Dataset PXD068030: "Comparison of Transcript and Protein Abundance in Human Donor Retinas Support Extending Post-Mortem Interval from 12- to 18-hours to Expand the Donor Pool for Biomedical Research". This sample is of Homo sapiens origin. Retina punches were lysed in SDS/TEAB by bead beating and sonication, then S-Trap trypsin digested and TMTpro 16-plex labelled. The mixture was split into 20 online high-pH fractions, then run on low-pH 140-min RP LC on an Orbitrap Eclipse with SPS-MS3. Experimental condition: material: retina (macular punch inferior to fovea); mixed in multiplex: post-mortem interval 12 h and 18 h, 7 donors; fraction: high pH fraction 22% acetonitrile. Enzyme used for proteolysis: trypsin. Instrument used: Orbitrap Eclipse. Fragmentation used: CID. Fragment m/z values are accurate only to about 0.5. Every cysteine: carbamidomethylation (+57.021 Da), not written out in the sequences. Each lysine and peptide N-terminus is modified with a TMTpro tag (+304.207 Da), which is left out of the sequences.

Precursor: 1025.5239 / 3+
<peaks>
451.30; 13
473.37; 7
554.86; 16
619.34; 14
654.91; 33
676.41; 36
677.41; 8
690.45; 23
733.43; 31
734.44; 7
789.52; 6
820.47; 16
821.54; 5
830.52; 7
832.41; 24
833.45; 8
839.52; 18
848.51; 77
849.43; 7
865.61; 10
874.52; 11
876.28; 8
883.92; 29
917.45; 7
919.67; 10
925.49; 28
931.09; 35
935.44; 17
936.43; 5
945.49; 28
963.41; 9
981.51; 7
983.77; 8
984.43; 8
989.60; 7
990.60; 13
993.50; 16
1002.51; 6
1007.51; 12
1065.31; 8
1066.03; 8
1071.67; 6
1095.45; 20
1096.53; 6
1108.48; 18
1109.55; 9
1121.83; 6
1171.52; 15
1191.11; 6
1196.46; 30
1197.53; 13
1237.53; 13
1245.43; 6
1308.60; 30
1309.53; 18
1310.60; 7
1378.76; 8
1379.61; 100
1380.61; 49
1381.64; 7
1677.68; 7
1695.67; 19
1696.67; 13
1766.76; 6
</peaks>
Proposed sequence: DNQGILYEAAPTSTLTCDSGPQK (99%)
Mods: only the fixed ones | Chemical formula: C119[13C]14H214N30[15N]4O46S | Theoretical neutral mass: 3073.5523 Da | Error: -0.8 ppm | Matched intensity: 81% | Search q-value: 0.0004 | Source protein: Serine/threonine-protein kinase VRK3 (VRK3, Q8IV63) | Species: Homo sapiens
Peak labels:
451.30,y1
554.86,b7(2+)
619.34,b8(2+)
654.91,b9(2+)
676.41,y3
677.41,y3 13C
690.45,b10(2+)
733.43,y4
734.44,y4 13C
789.52,b12(2+)
820.47,y5
821.54,y5 13C
832.41,b5
833.45,b5 13C
839.52,y13-H2O(2+)
848.51,y13(2+)
874.52,b14-H2O(2+)
883.92,y14(2+) or b14(2+)
919.67,y15(2+)
931.09,b15-H2O(2+)
935.44,y6
936.43,y6 13C
945.49,b6
981.51,b16-H2O(2+)
984.43,y16(2+)
990.60,b16(2+)
1065.31,y17(2+)
1095.45,y7
1096.53,y7 13C
1108.48,b7
1109.55,b7 13C
1171.52,b19(2+)
1191.11,b20-H2O(2+)
1196.46,y8
1197.53,y8 13C
1237.53,b8
1308.60,b9
1379.61,b10
1380.61,b10 13C
1677.68,y13-H2O
1695.67,y13
1696.67,y13 13C
1766.76,y14